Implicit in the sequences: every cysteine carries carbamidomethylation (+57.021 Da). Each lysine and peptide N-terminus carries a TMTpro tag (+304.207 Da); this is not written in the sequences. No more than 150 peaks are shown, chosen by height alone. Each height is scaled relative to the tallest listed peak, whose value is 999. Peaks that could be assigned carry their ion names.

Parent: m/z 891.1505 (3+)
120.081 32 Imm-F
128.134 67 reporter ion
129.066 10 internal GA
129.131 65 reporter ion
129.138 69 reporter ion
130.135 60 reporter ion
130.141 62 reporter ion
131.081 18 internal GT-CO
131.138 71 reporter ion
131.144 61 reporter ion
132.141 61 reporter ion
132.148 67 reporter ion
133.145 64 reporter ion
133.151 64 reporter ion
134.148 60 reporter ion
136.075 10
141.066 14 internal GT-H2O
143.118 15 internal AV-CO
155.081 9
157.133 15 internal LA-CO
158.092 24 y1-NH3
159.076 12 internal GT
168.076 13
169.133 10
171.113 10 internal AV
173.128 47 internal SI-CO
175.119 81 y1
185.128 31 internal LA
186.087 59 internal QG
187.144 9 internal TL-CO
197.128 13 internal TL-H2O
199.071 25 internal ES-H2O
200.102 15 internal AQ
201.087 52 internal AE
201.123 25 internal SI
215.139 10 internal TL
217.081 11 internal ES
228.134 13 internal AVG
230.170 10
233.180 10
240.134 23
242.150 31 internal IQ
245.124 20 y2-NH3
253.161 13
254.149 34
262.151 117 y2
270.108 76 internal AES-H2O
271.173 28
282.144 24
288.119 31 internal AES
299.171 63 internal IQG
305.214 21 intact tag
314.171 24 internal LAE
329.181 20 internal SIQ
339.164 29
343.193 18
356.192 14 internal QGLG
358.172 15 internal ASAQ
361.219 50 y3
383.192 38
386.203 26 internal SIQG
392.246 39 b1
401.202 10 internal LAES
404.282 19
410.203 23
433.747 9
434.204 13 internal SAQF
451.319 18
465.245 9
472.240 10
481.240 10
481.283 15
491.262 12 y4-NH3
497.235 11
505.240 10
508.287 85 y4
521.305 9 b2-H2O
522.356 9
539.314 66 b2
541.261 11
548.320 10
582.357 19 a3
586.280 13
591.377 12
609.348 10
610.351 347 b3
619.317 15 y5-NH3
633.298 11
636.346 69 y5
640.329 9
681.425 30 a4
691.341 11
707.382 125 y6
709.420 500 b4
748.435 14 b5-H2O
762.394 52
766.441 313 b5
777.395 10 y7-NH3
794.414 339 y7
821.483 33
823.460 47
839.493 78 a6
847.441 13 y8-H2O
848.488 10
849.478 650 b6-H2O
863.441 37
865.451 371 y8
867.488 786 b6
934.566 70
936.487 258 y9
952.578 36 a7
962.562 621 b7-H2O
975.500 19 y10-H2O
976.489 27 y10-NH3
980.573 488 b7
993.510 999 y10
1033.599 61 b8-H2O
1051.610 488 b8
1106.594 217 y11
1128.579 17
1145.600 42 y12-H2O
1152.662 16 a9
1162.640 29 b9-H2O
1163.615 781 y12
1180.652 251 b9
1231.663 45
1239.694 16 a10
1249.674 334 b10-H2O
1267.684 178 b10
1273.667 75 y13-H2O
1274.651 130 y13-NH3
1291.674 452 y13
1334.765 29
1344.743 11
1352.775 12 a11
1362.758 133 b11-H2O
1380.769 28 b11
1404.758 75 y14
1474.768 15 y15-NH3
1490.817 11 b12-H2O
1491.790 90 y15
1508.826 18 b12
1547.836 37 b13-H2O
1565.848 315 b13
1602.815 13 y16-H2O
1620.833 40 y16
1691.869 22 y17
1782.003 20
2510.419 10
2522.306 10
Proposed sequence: SFAVGTLAESIQGLGAASAQFVSR
Estimated probability: 99%
Modifications: only the fixed ones; Molecular formula: C112[13C]7H192N30[15N]2O37; Monoisotopic mass: 2670.4302 Da; Bonds covered: 23 of 23; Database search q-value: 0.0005; Protein's organism: Rattus norvegicus; Order not fixed by the main ion series: none

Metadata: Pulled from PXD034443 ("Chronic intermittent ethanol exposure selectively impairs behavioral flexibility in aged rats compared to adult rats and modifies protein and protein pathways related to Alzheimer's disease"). Sample source (organism): Rattus norvegicus. The peptides come from proteins digested with trypsin. Acquisition instrument: Q Exactive HF.